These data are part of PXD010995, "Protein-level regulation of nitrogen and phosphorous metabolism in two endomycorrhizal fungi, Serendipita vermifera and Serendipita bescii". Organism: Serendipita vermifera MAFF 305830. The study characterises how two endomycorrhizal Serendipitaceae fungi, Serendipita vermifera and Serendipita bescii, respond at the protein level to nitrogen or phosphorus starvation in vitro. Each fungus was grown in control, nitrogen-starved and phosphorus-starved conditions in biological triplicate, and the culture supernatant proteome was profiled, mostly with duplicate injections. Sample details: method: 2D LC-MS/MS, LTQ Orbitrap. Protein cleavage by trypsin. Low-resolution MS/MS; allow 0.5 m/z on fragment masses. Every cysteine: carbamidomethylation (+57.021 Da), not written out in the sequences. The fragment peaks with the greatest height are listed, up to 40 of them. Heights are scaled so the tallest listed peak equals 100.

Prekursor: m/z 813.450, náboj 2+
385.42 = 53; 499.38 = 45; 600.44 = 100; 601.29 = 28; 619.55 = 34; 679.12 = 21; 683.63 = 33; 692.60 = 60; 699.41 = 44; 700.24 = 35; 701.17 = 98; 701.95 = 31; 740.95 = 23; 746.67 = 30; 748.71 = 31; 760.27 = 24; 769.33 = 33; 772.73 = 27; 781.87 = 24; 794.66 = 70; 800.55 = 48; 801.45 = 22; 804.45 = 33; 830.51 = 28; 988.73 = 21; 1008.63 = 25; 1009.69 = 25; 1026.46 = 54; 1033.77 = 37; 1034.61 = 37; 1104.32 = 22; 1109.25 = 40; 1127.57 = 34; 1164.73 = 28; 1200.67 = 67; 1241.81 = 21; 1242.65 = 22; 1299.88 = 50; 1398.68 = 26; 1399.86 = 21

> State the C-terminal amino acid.
Arginine (R)

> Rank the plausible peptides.
#1 VQVVGDDLTVTNPLR (confidence 0.99)

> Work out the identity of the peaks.
385.42 y3; 499.38 y4; 600.44 y5; 699.41 y6; 800.55 y7; 1200.67 y11; 1299.88 y12; 1398.68 y13; 1026.46 b10; 1127.57 b11; 1241.81 b12; 1008.63 b10-H2O; 804.45 precursor-H2O^2+; 601.29 y5 13C; 801.45 y7 13C; 1399.86 y13 13C

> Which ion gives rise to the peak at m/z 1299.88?
The peak at m/z 1299.88 is assigned to y12, which represents the last 12 residues (VGDDLTVTNPLR), charge 1+.

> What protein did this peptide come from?
phosphopyruvate hydratase (M408DRAFT_9009, A0A0C3B9L0), residues 318 to 332.

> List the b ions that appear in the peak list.
b10, b11 and b12.

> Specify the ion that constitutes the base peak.
m/z 600.44 represents y5, namely the last 5 residues (TNPLR), charge 1+.